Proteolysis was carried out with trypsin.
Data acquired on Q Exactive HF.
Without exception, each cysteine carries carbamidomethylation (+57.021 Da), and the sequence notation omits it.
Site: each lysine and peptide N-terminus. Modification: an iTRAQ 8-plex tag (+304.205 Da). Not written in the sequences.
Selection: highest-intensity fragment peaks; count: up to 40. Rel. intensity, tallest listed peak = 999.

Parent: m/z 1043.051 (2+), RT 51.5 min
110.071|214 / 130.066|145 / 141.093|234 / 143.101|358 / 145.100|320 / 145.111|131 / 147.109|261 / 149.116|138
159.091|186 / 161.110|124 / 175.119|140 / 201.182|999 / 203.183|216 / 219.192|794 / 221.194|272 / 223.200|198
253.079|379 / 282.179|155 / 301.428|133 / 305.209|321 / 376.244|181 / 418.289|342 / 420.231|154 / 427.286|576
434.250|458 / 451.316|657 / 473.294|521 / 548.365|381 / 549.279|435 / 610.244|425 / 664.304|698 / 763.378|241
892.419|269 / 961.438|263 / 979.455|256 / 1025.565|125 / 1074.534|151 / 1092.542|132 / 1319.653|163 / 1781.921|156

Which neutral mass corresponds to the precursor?
(m/z − 1.00728) × 2 = 2084.087 Da.

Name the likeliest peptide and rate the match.
EN[Deamidated]DVESILNWEK
Estimated probability: 0.99
Runners-up: none

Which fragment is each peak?
159.091 = imm W, 305.209 = tag ion, 434.250 = b1, 451.316 = y1, 549.279 = b2, 664.304 = b3, 763.378 = b4, 892.419 = b5, 961.438 = b6-H2O, 979.455 = b6, 1074.534 = b7-H2O, 1092.542 = b7, 1319.653 = b9

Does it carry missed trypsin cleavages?
None were missed.

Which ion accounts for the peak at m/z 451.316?
m/z 451.316 is due to y1, that is, the last residue (K), charge 1+.